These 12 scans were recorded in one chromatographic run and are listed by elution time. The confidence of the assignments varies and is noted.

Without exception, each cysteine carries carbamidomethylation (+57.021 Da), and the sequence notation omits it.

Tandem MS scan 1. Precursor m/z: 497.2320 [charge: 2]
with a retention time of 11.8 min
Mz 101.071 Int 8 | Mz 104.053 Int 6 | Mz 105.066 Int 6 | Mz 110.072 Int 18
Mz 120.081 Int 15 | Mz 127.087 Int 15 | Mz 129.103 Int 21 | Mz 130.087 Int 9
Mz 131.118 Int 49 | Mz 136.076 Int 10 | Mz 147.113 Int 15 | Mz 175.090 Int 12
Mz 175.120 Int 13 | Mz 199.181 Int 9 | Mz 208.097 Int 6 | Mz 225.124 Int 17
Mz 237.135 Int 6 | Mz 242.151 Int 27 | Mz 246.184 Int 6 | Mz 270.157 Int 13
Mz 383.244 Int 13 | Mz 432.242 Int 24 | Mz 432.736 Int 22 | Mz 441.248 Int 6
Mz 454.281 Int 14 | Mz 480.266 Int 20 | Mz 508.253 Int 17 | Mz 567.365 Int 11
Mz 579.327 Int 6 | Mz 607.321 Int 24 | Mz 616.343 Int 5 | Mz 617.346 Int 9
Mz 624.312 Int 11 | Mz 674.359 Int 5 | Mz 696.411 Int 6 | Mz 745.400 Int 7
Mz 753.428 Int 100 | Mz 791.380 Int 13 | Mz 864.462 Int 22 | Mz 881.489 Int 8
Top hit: AMADEVTEK
Assignment confidence: 65%
Lower-ranked matches: none
Interpreted peaks: 104.05 is immonium M, 129.10 is y1-H2O+, 130.09 is y1-NH3+, 147.11 is y1+, 175.09 is a2+, 791.38 is y7+

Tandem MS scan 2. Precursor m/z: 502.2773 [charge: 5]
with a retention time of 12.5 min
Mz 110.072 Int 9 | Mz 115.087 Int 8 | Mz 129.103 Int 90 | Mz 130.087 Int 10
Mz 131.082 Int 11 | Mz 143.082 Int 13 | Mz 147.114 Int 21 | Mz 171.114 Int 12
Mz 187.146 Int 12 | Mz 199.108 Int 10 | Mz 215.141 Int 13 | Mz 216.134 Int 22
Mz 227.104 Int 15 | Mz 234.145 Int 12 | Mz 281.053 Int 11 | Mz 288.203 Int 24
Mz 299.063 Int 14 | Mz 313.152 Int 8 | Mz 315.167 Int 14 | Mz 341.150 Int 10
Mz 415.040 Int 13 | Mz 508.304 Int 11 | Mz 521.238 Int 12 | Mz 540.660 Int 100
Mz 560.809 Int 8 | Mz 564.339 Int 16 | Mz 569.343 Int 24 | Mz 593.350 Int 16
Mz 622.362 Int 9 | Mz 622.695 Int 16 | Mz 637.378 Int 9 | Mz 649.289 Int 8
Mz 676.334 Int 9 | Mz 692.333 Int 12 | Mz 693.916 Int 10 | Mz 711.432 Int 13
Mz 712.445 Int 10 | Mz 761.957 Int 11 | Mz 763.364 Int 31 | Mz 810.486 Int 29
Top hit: SKPENSSSAPTGVKPVRPGAAAALSK
Assignment confidence: 90%
Lower-ranked matches: none
Interpreted peaks: 115.09 is internal-AA-CO, 129.10 is y1-H2O+, 130.09 is y1-NH3+, 143.08 is internal-AA, 147.11 is y1+, 199.11 is b2-NH3+, 216.13 is b2+, 227.10 is internal-PE, 234.15 is y2+, 313.15 is b6-H2O++, 341.15 is internal-PEN, 508.30 is y16+++, 540.66 is y17+++, 564.34 is y18+++, 569.34 is y12++, 593.35 is y19+++, 622.36 is y20+++, 622.70 is y20+++ M+1, 711.43 is y15++, 761.96 is y16++, 810.49 is y17++

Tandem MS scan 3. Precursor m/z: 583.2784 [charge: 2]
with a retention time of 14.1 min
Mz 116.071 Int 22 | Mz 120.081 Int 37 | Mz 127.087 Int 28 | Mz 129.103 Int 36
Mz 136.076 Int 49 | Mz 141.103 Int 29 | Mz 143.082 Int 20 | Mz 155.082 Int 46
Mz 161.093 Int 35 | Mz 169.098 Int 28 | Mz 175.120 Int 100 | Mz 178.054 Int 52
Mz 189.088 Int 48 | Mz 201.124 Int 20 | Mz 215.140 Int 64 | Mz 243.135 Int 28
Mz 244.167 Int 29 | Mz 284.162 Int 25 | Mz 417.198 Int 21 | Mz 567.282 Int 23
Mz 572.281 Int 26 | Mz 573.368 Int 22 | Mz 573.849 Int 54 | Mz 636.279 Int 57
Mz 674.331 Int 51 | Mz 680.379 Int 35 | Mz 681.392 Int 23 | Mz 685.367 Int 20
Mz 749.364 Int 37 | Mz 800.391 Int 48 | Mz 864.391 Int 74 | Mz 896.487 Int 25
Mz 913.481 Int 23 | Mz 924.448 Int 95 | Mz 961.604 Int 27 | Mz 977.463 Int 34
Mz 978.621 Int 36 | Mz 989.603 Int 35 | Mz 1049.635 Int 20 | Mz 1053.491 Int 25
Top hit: STLDINEM(ox)AR
Assignment confidence: 90%
Lower-ranked matches: none
Interpreted peaks: 161.09 is a2+, 175.12 is y1+, 189.09 is b2+, 284.16 is b3-H2O+, 417.20 is b4+, 572.28 is y5-CH4SO+, 636.28 is y5+, 685.37 is y6-CH4SO+, 749.36 is y6+, 800.39 is y7-CH4SO+, 864.39 is y7+, 913.48 is y8-CH4SO+

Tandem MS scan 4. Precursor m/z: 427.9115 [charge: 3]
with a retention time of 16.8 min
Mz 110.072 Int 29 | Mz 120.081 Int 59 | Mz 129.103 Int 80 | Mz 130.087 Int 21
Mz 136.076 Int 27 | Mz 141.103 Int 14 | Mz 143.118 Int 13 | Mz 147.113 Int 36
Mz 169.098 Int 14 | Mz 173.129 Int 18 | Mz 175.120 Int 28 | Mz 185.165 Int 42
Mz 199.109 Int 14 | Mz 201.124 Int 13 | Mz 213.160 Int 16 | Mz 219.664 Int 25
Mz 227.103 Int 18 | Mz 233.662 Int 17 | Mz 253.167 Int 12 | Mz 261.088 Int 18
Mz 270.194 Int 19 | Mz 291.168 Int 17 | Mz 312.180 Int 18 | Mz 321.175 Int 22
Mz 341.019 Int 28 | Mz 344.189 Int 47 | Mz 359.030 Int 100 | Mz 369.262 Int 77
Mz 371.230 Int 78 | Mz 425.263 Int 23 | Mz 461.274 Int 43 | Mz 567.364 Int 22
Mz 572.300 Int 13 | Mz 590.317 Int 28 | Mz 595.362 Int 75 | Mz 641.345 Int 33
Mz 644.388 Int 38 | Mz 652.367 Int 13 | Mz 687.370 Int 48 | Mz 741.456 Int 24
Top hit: LRVPEPEGLGSK
Assignment confidence: 99%
Lower-ranked matches: none
Interpreted peaks: 129.10 is y1-H2O+, 130.09 is y1-NH3+, 147.11 is y1+, 233.66 is b4++, 253.17 is b2-NH3+, 270.19 is b2+, 291.17 is y3+, 344.19 is y7++, 369.26 is b3+, 461.27 is y5+, 567.36 is a5+, 572.30 is y6-H2O+, 590.32 is y6+, 595.36 is b5+, 687.37 is y7+

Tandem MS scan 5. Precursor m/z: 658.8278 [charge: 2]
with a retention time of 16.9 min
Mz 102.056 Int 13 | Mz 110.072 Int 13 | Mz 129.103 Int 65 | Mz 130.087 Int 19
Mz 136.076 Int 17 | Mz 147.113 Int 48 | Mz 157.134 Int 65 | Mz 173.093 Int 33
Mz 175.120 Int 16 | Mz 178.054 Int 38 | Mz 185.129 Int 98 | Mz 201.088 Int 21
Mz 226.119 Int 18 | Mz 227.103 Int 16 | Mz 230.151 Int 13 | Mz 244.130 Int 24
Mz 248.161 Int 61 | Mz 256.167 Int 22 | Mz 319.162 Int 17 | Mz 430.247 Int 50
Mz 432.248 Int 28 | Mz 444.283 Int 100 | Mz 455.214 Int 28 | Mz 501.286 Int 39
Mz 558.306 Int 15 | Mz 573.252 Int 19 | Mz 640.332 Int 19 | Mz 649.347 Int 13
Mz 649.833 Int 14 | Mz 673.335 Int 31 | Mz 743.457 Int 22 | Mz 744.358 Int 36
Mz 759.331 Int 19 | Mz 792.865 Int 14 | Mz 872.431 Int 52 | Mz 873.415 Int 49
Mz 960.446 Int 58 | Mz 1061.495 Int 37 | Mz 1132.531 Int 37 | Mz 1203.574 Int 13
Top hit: LAATSEAGDAPWK
Assignment confidence: 99%
Lower-ranked matches: none
Interpreted peaks: 102.06 is immonium E, 129.10 is y1-H2O+, 130.09 is y1-NH3+, 147.11 is y1+, 157.13 is a2+, 173.09 is internal-AT, 185.13 is b2+, 201.09 is internal-EA, 226.12 is internal-AAT-H2O, 244.13 is internal-AAT, 256.17 is b3+, 430.25 is y3+, 501.29 is y4+, 673.34 is y6+, 873.42 is y8+, 960.45 is y9+, 1061.50 is y10+, 1132.53 is y11+, 1203.57 is y12+

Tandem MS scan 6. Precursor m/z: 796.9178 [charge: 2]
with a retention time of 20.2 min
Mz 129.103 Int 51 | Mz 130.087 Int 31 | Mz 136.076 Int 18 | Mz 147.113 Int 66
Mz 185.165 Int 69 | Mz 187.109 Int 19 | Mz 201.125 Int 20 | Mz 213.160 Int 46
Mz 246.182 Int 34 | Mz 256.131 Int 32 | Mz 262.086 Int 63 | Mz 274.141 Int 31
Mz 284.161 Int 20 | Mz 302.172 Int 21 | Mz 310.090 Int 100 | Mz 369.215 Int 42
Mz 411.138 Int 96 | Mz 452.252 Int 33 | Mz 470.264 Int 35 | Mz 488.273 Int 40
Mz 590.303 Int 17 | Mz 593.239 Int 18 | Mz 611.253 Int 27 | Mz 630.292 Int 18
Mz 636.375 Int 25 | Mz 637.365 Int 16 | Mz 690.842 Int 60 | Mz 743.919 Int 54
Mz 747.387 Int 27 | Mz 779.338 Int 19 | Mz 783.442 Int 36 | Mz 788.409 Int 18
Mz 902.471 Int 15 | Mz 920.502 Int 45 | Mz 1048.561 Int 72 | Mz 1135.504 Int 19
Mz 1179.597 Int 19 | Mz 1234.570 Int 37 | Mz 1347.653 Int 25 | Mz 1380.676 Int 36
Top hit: VLSNMGAHFGGYLVK
Assignment confidence: 99%
Lower-ranked matches: none
Interpreted peaks: 129.10 is y1-H2O+, 130.09 is y1-NH3+, 136.08 is immonium Y, 147.11 is y1+, 185.17 is a2+, 201.13 is internal-LS, 213.16 is b2+, 246.18 is y2+, 590.30 is y11++, 636.38 is y6+, 690.84 is y13++, 747.39 is y14++, 783.44 is y7+, 788.41 is precursor-NH3++, 920.50 is y8+, 1048.56 is y10+, 1179.60 is y11+, 1234.57 is b12+, 1347.65 is b13+, 1380.68 is y13+

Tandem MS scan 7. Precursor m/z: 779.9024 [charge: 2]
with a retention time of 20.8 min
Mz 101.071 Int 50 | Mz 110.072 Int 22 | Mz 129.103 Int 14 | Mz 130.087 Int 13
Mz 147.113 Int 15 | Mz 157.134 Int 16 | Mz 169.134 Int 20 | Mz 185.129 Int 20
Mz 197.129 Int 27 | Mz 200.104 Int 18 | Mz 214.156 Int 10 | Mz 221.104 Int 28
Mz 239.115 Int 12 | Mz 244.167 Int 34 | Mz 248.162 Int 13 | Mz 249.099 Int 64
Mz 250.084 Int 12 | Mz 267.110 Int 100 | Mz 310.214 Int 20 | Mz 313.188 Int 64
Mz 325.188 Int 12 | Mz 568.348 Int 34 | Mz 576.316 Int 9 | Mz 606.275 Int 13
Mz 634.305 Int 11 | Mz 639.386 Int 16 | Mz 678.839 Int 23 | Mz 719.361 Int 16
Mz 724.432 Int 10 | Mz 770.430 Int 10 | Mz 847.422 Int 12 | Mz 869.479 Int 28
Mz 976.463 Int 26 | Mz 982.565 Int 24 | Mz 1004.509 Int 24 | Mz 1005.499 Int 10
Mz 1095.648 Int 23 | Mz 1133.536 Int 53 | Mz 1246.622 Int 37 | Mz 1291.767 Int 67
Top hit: QAILFPNEEPSWK
Assignment confidence: 90%
Lower-ranked matches: none
Interpreted peaks: 101.07 is a1+, 129.10 is y1-H2O+, 130.09 is y1-NH3+, 147.11 is y1+, 200.10 is b2+, 313.19 is b3+, 1133.54 is y9+, 1246.62 is y10+

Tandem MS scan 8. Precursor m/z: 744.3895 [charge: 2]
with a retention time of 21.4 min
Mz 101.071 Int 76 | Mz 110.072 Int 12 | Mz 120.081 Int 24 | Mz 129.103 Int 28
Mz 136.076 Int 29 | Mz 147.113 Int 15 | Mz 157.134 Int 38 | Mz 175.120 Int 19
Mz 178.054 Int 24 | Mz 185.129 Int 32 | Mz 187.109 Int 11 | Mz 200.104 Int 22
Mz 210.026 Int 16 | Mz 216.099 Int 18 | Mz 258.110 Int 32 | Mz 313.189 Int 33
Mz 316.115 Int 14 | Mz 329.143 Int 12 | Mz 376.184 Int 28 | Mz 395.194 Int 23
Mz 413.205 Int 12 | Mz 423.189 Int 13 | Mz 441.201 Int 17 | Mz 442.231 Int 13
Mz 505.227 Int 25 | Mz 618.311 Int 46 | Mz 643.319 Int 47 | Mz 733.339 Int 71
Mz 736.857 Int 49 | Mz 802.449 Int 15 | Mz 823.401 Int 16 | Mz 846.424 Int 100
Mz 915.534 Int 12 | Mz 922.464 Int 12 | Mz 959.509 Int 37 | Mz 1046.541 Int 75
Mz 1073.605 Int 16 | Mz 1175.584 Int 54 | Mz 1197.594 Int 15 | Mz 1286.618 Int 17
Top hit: LAQESILDLENDK
Assignment confidence: 99%
Lower-ranked matches: none
Interpreted peaks: 101.07 is immonium Q, 129.10 is y1-H2O+, 147.11 is y1+, 157.13 is a2+, 185.13 is b2+, 200.10 is internal-AQ, 258.11 is internal-QE, 313.19 is b3+, 376.18 is y3+, 442.23 is b4+, 505.23 is y4+, 618.31 is y5+, 643.32 is y11-H2O++, 733.34 is y6+, 846.42 is y7+, 959.51 is y8+, 1046.54 is y9+, 1175.58 is y10+, 1286.62 is y11-NH3+

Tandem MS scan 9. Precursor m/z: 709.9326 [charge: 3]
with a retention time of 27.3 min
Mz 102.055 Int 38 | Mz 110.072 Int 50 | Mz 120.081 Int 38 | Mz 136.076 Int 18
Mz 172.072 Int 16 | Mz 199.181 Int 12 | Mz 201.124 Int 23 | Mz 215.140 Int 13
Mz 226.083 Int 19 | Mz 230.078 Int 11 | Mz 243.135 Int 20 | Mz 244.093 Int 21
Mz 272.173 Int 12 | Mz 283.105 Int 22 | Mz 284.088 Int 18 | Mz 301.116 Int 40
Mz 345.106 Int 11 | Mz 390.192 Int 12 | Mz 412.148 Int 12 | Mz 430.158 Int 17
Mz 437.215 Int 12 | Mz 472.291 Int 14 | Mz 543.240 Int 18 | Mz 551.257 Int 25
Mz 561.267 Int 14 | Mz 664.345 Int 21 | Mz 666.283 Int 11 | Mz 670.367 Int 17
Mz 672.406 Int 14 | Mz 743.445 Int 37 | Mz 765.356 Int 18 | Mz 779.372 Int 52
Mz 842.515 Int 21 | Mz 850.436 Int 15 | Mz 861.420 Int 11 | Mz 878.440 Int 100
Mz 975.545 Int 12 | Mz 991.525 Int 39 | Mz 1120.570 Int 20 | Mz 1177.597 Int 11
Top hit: unassigned

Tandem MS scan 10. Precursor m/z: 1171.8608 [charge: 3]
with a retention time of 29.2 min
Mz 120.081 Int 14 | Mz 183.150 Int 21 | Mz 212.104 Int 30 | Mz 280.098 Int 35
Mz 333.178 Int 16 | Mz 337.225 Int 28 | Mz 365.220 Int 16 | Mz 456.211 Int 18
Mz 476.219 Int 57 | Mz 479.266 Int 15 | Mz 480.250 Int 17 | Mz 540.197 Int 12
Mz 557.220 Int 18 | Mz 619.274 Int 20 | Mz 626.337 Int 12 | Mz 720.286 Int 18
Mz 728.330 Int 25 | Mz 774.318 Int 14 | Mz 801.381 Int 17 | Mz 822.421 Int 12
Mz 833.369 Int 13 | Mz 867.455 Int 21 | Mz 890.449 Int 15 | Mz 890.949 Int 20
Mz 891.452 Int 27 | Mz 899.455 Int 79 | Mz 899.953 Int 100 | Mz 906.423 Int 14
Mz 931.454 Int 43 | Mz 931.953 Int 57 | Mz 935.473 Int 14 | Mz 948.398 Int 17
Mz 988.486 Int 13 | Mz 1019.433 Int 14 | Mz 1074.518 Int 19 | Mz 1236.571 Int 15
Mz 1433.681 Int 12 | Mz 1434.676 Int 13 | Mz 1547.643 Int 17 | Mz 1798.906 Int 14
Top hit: no reliable match

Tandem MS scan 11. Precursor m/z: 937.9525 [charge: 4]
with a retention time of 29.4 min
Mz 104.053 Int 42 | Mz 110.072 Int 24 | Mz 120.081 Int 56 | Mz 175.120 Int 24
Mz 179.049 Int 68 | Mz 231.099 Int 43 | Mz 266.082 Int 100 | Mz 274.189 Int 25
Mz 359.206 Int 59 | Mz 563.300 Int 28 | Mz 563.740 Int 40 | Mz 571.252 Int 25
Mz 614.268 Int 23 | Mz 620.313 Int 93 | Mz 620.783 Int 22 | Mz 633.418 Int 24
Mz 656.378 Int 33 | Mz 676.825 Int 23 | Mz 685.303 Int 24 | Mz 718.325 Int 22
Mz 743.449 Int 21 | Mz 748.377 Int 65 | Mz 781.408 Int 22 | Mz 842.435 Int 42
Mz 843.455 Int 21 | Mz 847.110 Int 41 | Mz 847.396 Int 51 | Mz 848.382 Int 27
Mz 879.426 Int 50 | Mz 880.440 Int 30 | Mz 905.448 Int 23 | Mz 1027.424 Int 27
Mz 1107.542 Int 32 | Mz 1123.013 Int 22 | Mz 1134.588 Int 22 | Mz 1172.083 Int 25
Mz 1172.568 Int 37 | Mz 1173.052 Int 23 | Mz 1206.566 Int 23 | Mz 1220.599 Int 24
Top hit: MTSHHFEGAQILSQLQCSGMVSVLDLMQGGFPSR
Assignment confidence: 90%
Lower-ranked matches: none
Interpreted peaks: 104.05 is immonium M, 110.07 is immonium H, 120.08 is immonium F, 175.12 is y1+, 359.21 is y3+, 563.30 is y5+, 563.74 is b10++, 620.31 is y6+, 676.83 is b12++, 748.38 is y7+, 879.43 is y8+, 1107.54 is y10+, 1206.57 is y33+++, 1220.60 is y11+

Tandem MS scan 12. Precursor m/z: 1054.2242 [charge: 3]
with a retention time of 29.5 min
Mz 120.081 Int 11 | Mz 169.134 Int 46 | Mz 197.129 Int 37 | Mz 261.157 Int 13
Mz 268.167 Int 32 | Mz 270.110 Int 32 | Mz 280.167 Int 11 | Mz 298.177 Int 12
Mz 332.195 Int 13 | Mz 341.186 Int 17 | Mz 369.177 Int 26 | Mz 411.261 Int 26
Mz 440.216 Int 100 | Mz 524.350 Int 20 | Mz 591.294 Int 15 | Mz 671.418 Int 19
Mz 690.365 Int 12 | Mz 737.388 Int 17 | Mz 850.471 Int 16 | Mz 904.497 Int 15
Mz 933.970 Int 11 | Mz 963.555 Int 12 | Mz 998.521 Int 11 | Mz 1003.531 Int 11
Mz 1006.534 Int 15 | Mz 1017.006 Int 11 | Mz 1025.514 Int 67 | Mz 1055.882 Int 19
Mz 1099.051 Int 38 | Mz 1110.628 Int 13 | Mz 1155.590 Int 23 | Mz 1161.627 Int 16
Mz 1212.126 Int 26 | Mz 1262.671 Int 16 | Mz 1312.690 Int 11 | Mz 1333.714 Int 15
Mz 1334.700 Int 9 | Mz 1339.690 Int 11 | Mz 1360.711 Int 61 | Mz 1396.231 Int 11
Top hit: unknown

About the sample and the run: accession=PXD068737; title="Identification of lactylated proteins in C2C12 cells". Species of origin: Mus musculus. The study examines a lactate-responsive subtype of mitochondria-derived vesicles in mouse C2C12 muscle cells. Cells treated with lactate were lysed and lactylated proteins were enriched by immunoprecipitation with an anti-lactyl-lysine antibody and identified by LC-MS/MS. A single immunoprecipitation run is deposited. Conditions of this sample: strain: C2C12; material: cells; treatment: lactate; dose: 50 mM; extract: anti-lactyl-lysine immunoprecipitation. Proteolytic enzyme: trypsin. These are HCD spectra acquired on Orbitrap Exploris 480.